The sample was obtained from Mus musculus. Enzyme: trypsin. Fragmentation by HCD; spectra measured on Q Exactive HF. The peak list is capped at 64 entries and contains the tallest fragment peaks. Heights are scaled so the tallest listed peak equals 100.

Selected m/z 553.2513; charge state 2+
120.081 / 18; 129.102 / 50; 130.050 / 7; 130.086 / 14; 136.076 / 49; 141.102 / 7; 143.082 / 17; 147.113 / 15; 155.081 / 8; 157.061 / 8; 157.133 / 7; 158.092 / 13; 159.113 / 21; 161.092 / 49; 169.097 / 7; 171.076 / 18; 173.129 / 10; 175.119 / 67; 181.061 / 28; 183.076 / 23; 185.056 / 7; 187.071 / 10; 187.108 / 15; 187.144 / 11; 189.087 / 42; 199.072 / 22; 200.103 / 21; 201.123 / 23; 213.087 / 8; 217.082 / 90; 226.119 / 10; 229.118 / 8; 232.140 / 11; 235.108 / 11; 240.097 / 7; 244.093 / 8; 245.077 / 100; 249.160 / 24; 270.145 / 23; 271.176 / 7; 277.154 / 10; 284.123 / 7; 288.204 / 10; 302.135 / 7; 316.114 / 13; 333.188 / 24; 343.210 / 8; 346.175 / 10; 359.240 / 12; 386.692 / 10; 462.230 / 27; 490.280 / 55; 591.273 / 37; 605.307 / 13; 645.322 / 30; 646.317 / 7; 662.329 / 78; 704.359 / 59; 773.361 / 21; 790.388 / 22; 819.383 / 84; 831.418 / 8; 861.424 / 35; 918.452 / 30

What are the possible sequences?
  DEAQGDMALR: 0.99

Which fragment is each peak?
y1-NH3 at 158.092; y1 at 175.119; a2 at 217.082; b2 at 245.077; y2-NH3 at 271.176; y2 at 288.204; b3 at 316.114; y3 at 359.240; y7-H2O^2 at 386.692; y4 at 490.280; y5 at 605.307; y6 at 662.329; y7-NH3 at 773.361; y7 at 790.388; y8 at 861.424

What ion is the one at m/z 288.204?
The peak at m/z 288.204 is assigned to y2, which represents the last 2 residues (LR), charge 1+.

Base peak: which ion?
The identity of the m/z 245.077 peak is b2: the first 2 residues (DE), charge 1+.

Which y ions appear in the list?
y1, y2, y3, y4, y5, y6, y7 and y8.

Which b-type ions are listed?
b2 and b3.